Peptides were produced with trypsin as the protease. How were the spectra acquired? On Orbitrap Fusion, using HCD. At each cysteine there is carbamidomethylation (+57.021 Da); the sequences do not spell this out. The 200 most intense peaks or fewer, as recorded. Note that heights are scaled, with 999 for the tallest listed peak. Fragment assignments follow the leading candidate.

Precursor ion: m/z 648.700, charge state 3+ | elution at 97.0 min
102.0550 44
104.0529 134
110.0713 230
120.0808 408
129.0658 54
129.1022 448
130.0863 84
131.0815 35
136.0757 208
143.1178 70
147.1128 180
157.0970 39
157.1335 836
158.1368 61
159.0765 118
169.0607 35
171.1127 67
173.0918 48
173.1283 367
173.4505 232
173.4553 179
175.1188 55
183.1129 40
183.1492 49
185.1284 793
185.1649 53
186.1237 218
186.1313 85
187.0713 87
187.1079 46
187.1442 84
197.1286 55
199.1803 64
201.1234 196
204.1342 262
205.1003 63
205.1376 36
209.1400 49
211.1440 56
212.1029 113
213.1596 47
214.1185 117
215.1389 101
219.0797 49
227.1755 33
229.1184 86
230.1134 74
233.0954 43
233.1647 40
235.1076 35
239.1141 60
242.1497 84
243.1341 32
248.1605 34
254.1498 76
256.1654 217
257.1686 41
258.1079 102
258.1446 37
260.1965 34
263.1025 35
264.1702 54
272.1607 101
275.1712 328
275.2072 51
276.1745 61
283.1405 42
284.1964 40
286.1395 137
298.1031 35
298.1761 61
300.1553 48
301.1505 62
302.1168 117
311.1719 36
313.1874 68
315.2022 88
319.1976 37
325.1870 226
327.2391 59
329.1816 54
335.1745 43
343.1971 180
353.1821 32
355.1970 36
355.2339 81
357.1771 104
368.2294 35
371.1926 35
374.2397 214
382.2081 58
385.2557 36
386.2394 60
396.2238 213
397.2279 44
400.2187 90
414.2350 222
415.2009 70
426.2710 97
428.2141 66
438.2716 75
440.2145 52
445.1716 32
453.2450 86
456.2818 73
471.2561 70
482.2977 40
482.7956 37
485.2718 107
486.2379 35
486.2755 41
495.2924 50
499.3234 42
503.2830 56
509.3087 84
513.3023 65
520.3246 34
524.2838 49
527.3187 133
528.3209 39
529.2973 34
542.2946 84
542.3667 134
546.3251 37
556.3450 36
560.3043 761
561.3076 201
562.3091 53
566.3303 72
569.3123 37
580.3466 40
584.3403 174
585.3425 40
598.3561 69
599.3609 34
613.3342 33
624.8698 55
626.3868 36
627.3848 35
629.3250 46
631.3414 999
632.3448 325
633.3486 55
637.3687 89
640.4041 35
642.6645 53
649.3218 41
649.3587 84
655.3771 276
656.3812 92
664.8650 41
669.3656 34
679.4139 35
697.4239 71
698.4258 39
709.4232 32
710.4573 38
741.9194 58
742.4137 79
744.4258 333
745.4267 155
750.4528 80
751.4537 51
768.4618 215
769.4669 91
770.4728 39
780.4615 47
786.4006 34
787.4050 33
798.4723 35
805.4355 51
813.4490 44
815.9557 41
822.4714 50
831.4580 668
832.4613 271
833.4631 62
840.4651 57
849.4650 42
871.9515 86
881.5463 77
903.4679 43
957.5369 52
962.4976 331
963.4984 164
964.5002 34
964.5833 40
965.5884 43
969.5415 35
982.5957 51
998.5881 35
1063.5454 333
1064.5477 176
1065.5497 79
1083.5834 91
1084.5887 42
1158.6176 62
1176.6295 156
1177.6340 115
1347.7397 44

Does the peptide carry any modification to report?
No reportable modification.

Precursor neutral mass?
Using (m/z − 1.00728) × 3, the mass is 1943.078 Da.

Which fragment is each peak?
mz,ion
147.1128,y1 +K
204.1342,y2 +G
275.1712,y3 +A
374.2397,y4 +V
503.2830,y5 +E
560.3043,y6 +G
631.3414,y7 +A
744.4258,y8 +I
831.4580,y9 +S
962.4976,y10 +M
1063.5454,y11 +T
1176.6295,y12 +L
185.1284,b2 +AL
256.1654,b3 +A
343.1971,b4 +S
414.2350,b5 +A
527.3187,b6 +I
598.3561,b7 +A
655.3771,b8 +G
768.4618,b9 +I
881.5463,b10 +L
982.5957,b11 +T
129.1022,y1-18
130.0863,y1-17
186.1237,y2-18
187.1079,y2-17
258.1446,y3-17
485.2718,y5-18
542.2946,y6-18
613.3342,y7-18
813.4490,y9-18
1158.6176,y12-18
664.8650,y14-18^2+
325.1870,b4-18
396.2238,b5-18
509.3087,b6-18
580.3466,b7-18
637.3687,b8-18
750.4528,b9-18
964.5833,b11-18
157.1335,a2
315.2022,a4
386.2394,a5
499.3234,a6
627.3848,a8
129.0658,internal AG
131.0815,internal AS-28
143.1178,internal GI-28
159.0765,internal AS
169.0607,internal GE-18
171.1127,internal GI
173.1283,internal SI-28
183.1129,internal SI-18
187.0713,internal GE
187.1442,internal LT-28
197.1286,internal LT-18
199.1803,internal IL-28
201.1234,internal SI
205.1003,internal TM-28
212.1029,internal ASA-18
215.1389,internal LT
219.0797,internal MS
227.1755,internal IL
229.1184,internal EV
230.1134,internal ASA
233.0954,internal TM
242.1497,internal IAG
254.1498,internal LAS-18
258.1079,internal AGE
272.1607,internal LAS
284.1964,internal GIL
286.1395,internal GEV
300.1553,internal EVA
313.1874,internal AIAG
329.1816,internal SIAG
355.2339,internal IAGI
357.1771,internal AGEV
371.1926,internal IAGE
102.0550,E immonium
104.0529,M immonium
158.1368,a2 iso1
186.1313,b2 iso1
205.1376,y2 iso1
257.1686,b3 iso1
276.1745,y3 iso1
397.2279,b5-18 iso1
486.2755,y5-18 iso1
528.3209,b6 iso1
561.3076,y6 iso1
562.3091,y6 iso2
599.3609,b7 iso1
632.3448,y7 iso1
633.3486,y7 iso2
656.3812,b8 iso1
745.4267,y8 iso1
751.4537,b9-18 iso1
769.4669,b9 iso1
770.4728,b9 iso2
832.4613,y9 iso1
833.4631,y9 iso2
963.4984,y10 iso1
964.5002,y10 iso2
965.5884,b11-18 iso1
1064.5477,y11 iso1
1065.5497,y11 iso2
1177.6340,y12 iso1

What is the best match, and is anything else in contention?
ALASAIAGILTMSIAGEVAGK
Estimated confidence: 0.99

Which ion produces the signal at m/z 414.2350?
The signal at m/z 414.2350 is annotated b5: the first 5 residues (ALASA), charge 1+.

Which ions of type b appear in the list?
b2, b3, b4, b5, b6, b7, b8, b9, b10 and b11.

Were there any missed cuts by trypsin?
Missed cleavages: none.